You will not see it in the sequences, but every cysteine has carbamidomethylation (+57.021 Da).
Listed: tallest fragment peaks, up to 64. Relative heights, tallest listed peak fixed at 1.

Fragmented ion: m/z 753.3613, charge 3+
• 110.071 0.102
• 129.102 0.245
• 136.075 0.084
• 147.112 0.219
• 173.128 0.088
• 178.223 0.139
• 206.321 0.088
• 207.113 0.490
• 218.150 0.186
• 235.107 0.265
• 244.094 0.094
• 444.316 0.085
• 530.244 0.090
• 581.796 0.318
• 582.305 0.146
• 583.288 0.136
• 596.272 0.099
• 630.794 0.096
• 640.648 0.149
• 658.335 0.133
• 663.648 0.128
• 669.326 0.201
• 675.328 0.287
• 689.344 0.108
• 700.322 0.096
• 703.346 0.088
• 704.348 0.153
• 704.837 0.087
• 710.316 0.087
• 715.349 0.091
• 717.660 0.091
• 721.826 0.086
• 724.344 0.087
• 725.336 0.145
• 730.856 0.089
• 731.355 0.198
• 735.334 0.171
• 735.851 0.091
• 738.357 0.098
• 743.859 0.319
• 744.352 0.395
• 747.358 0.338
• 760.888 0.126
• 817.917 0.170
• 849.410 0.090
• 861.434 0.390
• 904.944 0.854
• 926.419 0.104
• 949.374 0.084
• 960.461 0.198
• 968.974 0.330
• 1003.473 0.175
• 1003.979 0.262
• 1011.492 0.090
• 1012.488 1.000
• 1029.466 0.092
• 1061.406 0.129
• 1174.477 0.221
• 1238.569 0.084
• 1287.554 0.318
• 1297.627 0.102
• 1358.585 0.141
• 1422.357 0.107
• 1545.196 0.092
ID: SFSQSSNLIEHCRIHTGER, high
Mods: only the fixed ones | Precursor mass error: -1.7 ppm | Share of listed intensity explained: 45% | Cleavages seen: 8 of 18
Fragment ions: y9^2 (583.288), y11^2 (704.348), y12^2 (760.888), y13^2 (817.917), y14^2 (861.434), y15^2 (904.944), y16^2 (968.974), y17^2 (1012.488), y17^3 (675.328), b2 (235.107), y16-17^2 (960.461), y17-18^2 (1003.473), y17-17^2 (1003.979), a2 (207.113), p-18^3 (747.358), imm. H (110.071)

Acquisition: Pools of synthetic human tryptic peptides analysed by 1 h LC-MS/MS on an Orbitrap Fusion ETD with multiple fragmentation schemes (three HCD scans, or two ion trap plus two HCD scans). Experimental condition: run type: standard. Fragmentation mode: HCD. No biological sample was used; the peptides were synthesised.